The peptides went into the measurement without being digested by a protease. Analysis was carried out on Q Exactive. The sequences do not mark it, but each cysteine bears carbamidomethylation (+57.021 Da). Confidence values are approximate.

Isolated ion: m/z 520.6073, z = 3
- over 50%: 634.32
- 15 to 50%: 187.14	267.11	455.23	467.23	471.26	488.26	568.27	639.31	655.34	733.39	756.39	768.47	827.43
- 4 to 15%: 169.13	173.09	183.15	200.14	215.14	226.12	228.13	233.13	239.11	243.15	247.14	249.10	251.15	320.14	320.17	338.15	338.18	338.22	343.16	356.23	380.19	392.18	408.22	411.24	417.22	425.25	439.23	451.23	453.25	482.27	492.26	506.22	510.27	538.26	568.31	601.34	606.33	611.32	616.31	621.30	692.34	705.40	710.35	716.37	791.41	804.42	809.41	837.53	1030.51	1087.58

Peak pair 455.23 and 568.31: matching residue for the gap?
The separation is 113.08, consistent with leucine or isoleucine (L/I) at residue mass 113.08.

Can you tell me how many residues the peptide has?
Residues: 14.

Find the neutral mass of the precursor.
Multiplying (m/z − 1.00728) by 3 gives a neutral mass of 1558.800 Da.

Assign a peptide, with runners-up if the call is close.
KNLDYVATSIHEAV (0.99)

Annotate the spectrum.
455.23	y4
568.31	y5
655.34	y6
756.39	y7
827.43	y8
716.37	y13^2
243.15	b2
356.23	b3
471.26	b4
634.32	b5
733.39	b6
804.42	b7
809.41	y8-18
226.12	b2-17
338.22	b3-18
616.31	b5-18
1087.58	b10-18
606.33	a5
705.40	a6
173.09	internal-AT
200.14	internal-NL-28
228.13	internal-NL
239.11	internal-HE-28
249.10	internal-HE-18
251.15	internal-IH
267.11	internal-HE
320.14	internal-HEA-18
320.17	internal-SIH-18
338.15	internal-HEA
338.18	internal-SIH
343.16	internal-NLD
380.19	internal-IHE
392.18	internal-LDY
439.23	internal-TSIH
451.23	internal-IHEA
467.23	internal-SIHE
506.22	internal-NLDY

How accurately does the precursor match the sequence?
The deviation from the calculated m/z of 520.6070 is +0.6 ppm.

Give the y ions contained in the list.
y4, y5, y6, y7, y8 and y13.

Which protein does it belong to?
Aspartate aminotransferase, cytoplasmic (Got1, P05201, Mus musculus), residues 396 to 409.

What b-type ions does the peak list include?
b2, b3, b4, b5, b6 and b7.